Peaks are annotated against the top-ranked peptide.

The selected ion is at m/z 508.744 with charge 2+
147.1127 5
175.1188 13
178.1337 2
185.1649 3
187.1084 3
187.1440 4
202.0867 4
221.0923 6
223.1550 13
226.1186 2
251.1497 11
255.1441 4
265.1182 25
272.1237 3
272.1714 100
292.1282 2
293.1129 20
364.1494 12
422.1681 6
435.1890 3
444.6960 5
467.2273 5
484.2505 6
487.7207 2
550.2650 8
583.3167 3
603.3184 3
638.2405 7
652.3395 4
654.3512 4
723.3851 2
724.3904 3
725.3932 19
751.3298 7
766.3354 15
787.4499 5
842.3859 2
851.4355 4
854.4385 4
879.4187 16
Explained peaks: no ion series assigned
Leading candidate: unassigned
Observed mass: 1015.473 Da

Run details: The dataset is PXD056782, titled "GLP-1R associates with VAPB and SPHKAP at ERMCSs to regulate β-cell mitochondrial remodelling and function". Sample species: Rattus norvegicus. Sample conditions: material: beta cell line (insulinoma cells); extract: anti-FLAG co-immunoprecipitate, on-bead tryptic digest. Proteolytic enzyme: trypsin. Mass spectrometer: Q Exactive. Fragmentation method: HCD.